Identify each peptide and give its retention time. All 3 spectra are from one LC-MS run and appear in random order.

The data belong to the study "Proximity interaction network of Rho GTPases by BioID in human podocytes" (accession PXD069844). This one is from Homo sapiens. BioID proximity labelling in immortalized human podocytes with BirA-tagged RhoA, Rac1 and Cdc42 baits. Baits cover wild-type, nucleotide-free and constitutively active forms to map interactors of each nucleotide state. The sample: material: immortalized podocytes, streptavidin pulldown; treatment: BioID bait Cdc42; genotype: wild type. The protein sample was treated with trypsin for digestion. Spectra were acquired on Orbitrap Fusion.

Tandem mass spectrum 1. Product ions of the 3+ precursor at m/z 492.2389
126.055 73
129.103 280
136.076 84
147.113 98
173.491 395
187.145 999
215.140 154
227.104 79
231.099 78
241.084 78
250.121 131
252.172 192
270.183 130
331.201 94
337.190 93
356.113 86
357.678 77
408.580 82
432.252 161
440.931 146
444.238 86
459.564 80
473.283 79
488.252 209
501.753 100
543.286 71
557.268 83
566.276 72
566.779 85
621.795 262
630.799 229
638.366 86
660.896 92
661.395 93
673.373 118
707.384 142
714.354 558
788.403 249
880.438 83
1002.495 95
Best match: TLEEDVDDRAPSK
Est. probability: 0.99
Peaks accounted for:
y1: 147.113
y3: 331.201
y6: 673.373
y6++: 337.190
y7: 788.403
y8++: 444.238
y9: 1002.495
y9++: 501.753
y10++: 566.276
y11++: 630.799
b2: 215.140
y1-H2O: 129.103
y10-H2O++: 557.268
y11-H2O++: 621.795
a2: 187.145
y10++ isotope: 566.779
tR = 52.2 min

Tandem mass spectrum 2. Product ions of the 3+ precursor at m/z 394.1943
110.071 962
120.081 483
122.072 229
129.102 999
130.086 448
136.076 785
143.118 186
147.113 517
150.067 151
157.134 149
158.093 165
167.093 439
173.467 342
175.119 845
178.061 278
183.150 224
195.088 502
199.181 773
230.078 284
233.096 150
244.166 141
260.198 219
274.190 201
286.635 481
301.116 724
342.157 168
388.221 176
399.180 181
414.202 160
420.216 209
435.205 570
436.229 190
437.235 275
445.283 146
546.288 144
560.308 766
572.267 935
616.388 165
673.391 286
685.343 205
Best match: GHFGPIHC(+58.01)VR
Est. probability: 0.99
Peaks accounted for:
y1: 175.119
y2: 274.190
y3: 435.205
y4: 572.267
y4++: 286.635
y5: 685.343
y7++: 420.216
b2: 195.088
b3: 342.157
b4: 399.180
y1-NH3: 158.093
a2: 167.093
immonium H: 110.071
immonium F: 120.081
tR = 51.3 min

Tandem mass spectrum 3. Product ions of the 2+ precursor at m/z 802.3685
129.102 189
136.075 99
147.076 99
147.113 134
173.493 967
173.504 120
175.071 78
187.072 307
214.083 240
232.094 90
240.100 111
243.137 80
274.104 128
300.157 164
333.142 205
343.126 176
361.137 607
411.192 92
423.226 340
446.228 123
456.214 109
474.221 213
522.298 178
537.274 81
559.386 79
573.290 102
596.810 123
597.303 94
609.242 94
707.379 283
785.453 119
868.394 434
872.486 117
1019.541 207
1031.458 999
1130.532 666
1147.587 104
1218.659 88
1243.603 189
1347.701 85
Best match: SSGEIVYC(+58.01)GQVFEK
Est. probability: 0.99
Peaks accounted for:
y1: 147.113
y3: 423.226
y4: 522.298
y6: 707.379
y7: 868.394
y8: 1031.458
y9: 1130.532
y10: 1243.603
b2: 175.071
b3: 232.094
b4: 361.137
b5: 474.221
b6: 573.290
y1-H2O: 129.102
b3-H2O: 214.083
b4-H2O: 343.126
b5-H2O: 456.214
a2: 147.076
a4: 333.142
a5: 446.228
internal GE: 187.072
internal EI: 243.137
internal SGE: 274.104
internal GEI: 300.157
immonium Y: 136.075
tR = 94.3 min